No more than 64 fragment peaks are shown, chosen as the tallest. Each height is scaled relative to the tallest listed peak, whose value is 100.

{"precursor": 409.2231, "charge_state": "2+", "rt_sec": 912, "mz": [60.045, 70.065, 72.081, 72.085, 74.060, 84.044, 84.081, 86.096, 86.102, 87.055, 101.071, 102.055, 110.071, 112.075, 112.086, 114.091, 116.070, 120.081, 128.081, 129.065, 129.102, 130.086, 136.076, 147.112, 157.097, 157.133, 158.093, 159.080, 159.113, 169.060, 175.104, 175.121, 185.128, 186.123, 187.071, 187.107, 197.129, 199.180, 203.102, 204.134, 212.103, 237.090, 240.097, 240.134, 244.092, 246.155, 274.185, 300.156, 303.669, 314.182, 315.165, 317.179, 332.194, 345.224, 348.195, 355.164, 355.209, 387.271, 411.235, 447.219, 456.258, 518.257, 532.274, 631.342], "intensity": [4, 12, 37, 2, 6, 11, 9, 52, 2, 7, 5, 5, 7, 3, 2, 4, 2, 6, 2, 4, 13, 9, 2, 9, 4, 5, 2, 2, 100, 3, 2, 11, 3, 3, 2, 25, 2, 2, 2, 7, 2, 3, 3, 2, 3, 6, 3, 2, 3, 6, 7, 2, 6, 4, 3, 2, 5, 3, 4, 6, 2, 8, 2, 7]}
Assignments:
mz,ion
147.112,y1
204.134,y2
332.194,y3
447.219,y4
518.257,y5
631.342,y6
187.107,b2
129.102,y1-H2O
130.086,y1-NH3
186.123,y2-H2O
314.182,y3-H2O
315.165,y3-NH3
60.045,a1
159.113,a2
157.133,internal LA-CO
185.128,internal LA
187.071,internal AD
244.092,internal DQ
300.156,internal LAD
72.081,Imm-V
84.044,Imm-Q-NH3
84.081,Imm-K-NH3
86.096,Imm-L/I
101.071,Imm-Q
Proposed sequence: SVLADQGK
Conf.: firm, 99%
Chemical formula: C34H60N10O13; Theoretical neutral mass: 816.4341 Da; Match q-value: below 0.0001; Observed mass: 816.432 Da; Stretches of unproven order: S1-V2

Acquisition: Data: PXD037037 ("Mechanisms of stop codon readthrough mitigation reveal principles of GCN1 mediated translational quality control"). The study's record names Caenorhabditis elegans and Homo sapiens. Cleaved with trypsin. The instrument was Q Exactive HF, and the fragmentation method was HCD.